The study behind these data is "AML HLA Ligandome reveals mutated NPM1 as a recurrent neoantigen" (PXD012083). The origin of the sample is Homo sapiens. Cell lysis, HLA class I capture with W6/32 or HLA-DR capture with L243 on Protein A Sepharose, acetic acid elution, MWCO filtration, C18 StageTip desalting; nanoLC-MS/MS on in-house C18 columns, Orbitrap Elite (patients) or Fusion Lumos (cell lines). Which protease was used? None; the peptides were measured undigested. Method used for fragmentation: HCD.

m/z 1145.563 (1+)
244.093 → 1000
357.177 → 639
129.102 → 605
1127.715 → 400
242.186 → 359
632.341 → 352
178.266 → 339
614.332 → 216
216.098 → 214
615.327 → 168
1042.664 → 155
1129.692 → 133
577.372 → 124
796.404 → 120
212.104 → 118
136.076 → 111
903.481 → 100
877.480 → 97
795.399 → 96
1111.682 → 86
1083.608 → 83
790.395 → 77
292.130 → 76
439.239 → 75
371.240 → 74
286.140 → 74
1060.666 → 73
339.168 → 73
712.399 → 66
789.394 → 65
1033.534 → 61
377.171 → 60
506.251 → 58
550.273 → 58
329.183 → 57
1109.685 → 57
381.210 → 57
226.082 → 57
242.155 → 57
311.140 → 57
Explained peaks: 244.093 is b2; 357.177 is b3; 242.186 is internal LK; 632.341 is b5; 614.332 is b5-18; 216.098 is a2; 136.076 is Imm-Y; 795.399 is b6; 292.130 is internal YQ; 789.394 is y6; 329.183 is a3; 311.140 is internal FY
Candidate: NELKFYQGF (confident)
Modified residues: none
Matched intensity: 48%
Cleavages seen: 4 of 8
Organism: Homo sapiens
Order not fixed by the main ion series: N1-E2, K4-F5, Q7-F9